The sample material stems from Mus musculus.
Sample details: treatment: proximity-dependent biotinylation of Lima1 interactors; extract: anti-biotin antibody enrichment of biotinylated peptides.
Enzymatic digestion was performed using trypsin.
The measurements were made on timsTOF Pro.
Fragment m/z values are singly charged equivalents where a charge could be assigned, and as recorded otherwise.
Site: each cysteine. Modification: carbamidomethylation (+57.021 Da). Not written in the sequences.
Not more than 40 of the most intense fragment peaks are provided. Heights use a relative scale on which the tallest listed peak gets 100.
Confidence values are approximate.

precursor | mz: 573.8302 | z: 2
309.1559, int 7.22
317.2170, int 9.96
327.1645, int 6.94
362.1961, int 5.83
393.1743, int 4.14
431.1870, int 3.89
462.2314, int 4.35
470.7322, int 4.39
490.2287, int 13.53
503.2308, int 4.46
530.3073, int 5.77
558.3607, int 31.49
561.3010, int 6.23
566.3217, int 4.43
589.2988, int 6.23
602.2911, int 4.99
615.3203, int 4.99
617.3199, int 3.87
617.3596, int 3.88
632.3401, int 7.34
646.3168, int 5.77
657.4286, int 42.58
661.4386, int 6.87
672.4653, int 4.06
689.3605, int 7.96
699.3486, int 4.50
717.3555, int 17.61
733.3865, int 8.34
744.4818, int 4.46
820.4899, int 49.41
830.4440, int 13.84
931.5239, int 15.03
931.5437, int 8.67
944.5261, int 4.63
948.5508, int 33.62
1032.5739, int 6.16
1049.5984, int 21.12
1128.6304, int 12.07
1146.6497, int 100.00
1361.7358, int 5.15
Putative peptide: PTQYVGAIIGK
Probability correct: 0.99
Not ruled out: -
Error: +1.2 ppm | Cleavages seen: 8 of 10 | Taxon: Mus musculus | Peptide ends: one end was not made by the enzyme | Order not fixed by the main ion series: I9-K11
Explained peaks:
309.1559, int 7.22 b3-18
317.2170, int 9.96 y3
327.1645, int 6.94 b3
362.1961, int 5.83 unknown
393.1743, int 4.14 internal-TQY
431.1870, int 3.89 unknown
462.2314, int 4.35 a4
470.7322, int 4.39 unknown
490.2287, int 13.53 b4
503.2308, int 4.46 unknown
530.3073, int 5.77 unknown
558.3607, int 31.49 y6
561.3010, int 6.23 a5
566.3217, int 4.43 unknown
589.2988, int 6.23 b5
602.2911, int 4.99 unknown
615.3203, int 4.99 unknown
617.3199, int 3.87 unknown
617.3596, int 3.88 unknown
632.3401, int 7.34 unknown
646.3168, int 5.77 b6
657.4286, int 42.58 y7
661.4386, int 6.87 unknown
672.4653, int 4.06 unknown
689.3605, int 7.96 a7
699.3486, int 4.50 b7-18
717.3555, int 17.61 b7
733.3865, int 8.34 unknown
744.4818, int 4.46 unknown
820.4899, int 49.41 y8
830.4440, int 13.84 b8
931.5239, int 15.03 y9-17
931.5437, int 8.67 unknown
944.5261, int 4.63 unknown
948.5508, int 33.62 y9
1032.5739, int 6.16 y10-17
1049.5984, int 21.12 y10
1128.6304, int 12.07 unknown
1146.6497, int 100.00 prec
1361.7358, int 5.15 unknown